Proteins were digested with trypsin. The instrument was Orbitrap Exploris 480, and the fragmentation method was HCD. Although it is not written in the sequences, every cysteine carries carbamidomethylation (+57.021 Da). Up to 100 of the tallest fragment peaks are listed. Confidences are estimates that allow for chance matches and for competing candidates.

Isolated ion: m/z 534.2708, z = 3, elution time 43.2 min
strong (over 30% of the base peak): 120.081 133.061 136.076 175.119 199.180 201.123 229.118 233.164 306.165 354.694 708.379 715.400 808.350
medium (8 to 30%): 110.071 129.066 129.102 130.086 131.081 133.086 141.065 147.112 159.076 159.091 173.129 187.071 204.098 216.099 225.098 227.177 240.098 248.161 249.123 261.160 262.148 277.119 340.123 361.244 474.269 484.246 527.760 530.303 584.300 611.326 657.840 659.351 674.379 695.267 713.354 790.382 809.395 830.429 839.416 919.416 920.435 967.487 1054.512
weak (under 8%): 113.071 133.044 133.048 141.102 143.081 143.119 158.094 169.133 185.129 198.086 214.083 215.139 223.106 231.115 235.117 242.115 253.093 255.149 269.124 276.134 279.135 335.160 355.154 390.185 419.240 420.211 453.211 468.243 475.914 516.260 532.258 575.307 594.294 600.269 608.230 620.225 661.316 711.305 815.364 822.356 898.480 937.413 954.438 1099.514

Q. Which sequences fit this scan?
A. {"ASQFLSHDPEQLTK": 0.99}

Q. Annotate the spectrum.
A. 110.071 -> H immonium, 120.081 -> F immonium, 129.102 -> y1-18, 130.086 -> y1-17, 131.081 -> a2, 141.065 -> b2-18, 147.112 -> y1, 159.076 -> b2, 248.161 -> y2, 269.124 -> b3-18, 340.123 -> internal-SHD, 361.244 -> y3, 453.211 -> internal-LSHD, 468.243 -> internal-PEQL, 484.246 -> y8^2+, 527.760 -> y9^2+, 575.307 -> y10-18^2+, 584.300 -> y10^2+, 657.840 -> y11^2+, 713.354 -> y12-17^2+, 715.400 -> y6, 830.429 -> y7, 967.487 -> y8, 1054.512 -> y9

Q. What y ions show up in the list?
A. y1, y2, y3, y6, y7, y8, y9, y10 and y11.

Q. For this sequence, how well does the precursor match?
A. theoretical_mz=534.2704; error=+0.8 ppm.